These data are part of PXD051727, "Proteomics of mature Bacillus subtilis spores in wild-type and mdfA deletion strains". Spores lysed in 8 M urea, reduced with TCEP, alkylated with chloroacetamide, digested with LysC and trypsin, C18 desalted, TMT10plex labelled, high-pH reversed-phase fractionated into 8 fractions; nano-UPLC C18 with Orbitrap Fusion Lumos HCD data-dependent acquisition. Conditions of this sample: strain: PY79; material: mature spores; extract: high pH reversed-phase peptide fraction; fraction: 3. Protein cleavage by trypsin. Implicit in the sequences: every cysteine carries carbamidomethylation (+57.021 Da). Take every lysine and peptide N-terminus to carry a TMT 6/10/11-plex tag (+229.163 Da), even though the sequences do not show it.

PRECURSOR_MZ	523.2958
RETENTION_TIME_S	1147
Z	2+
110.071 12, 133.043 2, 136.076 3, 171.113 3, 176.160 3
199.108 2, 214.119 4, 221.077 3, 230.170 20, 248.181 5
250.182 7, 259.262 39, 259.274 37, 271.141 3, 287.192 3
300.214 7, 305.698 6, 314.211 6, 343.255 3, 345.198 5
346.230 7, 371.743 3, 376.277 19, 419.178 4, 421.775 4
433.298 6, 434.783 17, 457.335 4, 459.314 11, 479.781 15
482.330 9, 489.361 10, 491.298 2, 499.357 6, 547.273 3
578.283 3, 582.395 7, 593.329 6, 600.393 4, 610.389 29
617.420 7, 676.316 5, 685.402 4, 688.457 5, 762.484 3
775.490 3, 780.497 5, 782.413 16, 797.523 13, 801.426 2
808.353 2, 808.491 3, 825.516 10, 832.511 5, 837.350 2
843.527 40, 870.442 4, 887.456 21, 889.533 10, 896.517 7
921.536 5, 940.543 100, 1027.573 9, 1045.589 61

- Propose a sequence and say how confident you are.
  LRQPTN(deam)S
Match confidence: probable
Also possible: nothing close

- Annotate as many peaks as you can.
  940.54 b6, 1045.59 precursor, 610.39 b3-NH3, 230.17 tag ion, 797.52 a5, 825.52 b5, 482.33 b2-NH3, 499.36 b2, 419.18 y4, 221.08 y2, 808.49 b5-NH3, 343.26 b1

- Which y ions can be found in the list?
  y2 and y4.